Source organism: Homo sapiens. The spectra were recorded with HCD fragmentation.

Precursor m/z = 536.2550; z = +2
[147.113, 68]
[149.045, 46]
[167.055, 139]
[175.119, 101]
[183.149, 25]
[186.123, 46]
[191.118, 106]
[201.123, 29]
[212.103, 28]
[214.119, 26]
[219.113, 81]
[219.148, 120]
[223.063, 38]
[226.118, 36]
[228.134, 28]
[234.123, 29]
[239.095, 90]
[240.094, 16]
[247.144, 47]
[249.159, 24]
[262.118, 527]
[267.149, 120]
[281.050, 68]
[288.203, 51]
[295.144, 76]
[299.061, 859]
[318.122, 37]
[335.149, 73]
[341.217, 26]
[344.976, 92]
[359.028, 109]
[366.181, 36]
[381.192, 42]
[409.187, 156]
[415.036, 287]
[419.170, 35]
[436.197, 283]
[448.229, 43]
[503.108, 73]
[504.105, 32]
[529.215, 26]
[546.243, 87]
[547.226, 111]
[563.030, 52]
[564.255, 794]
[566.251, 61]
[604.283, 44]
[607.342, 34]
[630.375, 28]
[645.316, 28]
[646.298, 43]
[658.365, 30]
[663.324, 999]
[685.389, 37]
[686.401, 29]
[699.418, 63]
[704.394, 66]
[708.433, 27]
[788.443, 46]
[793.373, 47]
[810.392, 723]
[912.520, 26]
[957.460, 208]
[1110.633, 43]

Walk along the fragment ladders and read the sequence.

The precursor at m/z 536.2550 with charge 2+ has a neutral mass of 1070.495 Da.

The y ions, taken from the C-terminus, build up from water plus a proton (19.018):
y1 175.119: +156.101 = R
y2 335.149: +160.030 = C(+57.02)
y3 436.197: +101.048 = T
y4 564.255: +128.058 = Q
y5 663.324: +99.069 = V
y6 810.392: +147.068 = F
y7 957.460: +147.068 = F
The last y ion falls 114.04 short of MH+, which corresponds to possibly N, or G + G

The b ladder begins at 1.007 (a proton) and is read from the N-terminus:
b2 262.118: +261.111 = possibly F + N
b3 409.187: +147.069 = F

So far the sequence reads <gap 114.04>FFVQTC[Carbamidomethyl]R, with masses in place of the unread parts.

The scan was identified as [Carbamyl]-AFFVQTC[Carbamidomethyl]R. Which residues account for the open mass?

- [Carbamyl]-A: calculated 114.043, observed 114.04
Whole peptide: calculated 1070.497 Da, measured 1070.495.

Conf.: very high, 99%
Fragment ions:
m/z 175.119: y1
m/z 219.148: int FV-CO
m/z 228.134: int VQ
m/z 234.123: a2
m/z 247.144: int FV
m/z 262.118: b2
m/z 267.149: int FF-CO
m/z 295.144: int FF
m/z 318.122: y2-NH3
m/z 335.149: y2
m/z 381.192: a3
m/z 409.187: b3
m/z 419.170: y3-NH3
m/z 436.197: y3
m/z 546.243: y4-H2O
m/z 547.226: y4-NH3
m/z 564.255: y4
m/z 645.316: y5-H2O
m/z 646.298: y5-NH3
m/z 663.324: y5
m/z 793.373: y6-NH3
m/z 810.392: y6
m/z 957.460: y7